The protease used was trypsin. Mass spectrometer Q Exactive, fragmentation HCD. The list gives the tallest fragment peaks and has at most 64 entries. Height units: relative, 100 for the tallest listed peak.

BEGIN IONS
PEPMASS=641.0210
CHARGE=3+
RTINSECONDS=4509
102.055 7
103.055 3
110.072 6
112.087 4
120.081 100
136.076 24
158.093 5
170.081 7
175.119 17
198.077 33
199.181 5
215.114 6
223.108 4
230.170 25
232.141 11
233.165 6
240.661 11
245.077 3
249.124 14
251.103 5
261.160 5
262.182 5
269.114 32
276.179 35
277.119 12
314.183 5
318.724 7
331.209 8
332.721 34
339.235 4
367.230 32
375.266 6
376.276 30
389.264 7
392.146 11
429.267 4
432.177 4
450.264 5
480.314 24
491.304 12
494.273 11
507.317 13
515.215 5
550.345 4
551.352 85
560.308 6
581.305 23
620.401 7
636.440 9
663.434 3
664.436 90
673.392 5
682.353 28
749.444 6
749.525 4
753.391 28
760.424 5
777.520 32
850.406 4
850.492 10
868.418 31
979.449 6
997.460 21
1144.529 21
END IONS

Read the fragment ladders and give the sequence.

Since the precursor at m/z 641.0210 has charge 3+, its neutral mass is 1920.041 Da.

y series (read from the C-terminus; start 19.018, water plus a proton):
y1 175.119: +156.101 = R
y2 232.141: +57.022 = G
y3 331.209: +99.068 = V
y4 494.273: +163.064 = Y
y5 581.305: +87.032 = S
y6 682.353: +101.048 = T
y7 753.391: +71.038 = A
y8 868.418: +115.027 = D
y9 997.460: +129.042 = E
y10 1144.529: +147.069 = F
From the final y ion to the whole peptide (MH+): 776.52 = a gap, left open

b ladder as read from the N-terminus, with a proton (1.007) as the base:
b1 367.230: +366.223 = H with the terminal +229.16
b2 480.314: +113.084 = L/I
b3 551.352: +71.038 = A
b4 664.436: +113.084 = L/I
b5 777.520: +113.084 = L/I

Matched to [+229.1629]-HLALIFEDATSYVGR, 1920.031 Da calc. These steps cannot tell L from I.

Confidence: very strong
Peak labels:
- 102.06: imm(E)
- 110.07: imm(H)
- 112.09: imm(R-17)
- 120.08: imm(F)
- 136.08: imm(Y)
- 158.09: y1-17
- 175.12: y1
- 215.11: y2-17
- 223.11: internal SY-28
- 230.17: whole tag
- 232.14: y2
- 233.17: internal IF-28
- 240.66: b2^2
- 245.08: internal ED
- 249.12: internal FE-28
- 251.10: internal SY
- 261.16: internal IF
- 276.18: b3^2
- 277.12: internal FE
- 314.18: y3-17
- 331.21: y3
- 332.72: b4^2
- 339.24: a1
- 367.23: b1
- 389.26: b5^2
- 392.15: internal FED
- 480.31: b2
- 494.27: y4
- 551.35: b3
- 581.31: y5
- 636.44: a4
- 664.44: b4
- 682.35: y6
- 749.53: a5
- 753.39: y7
- 777.52: b5
- 850.41: y8-18
- 868.42: y8
- 979.45: y9-18
- 997.46: y9
- 1144.53: y10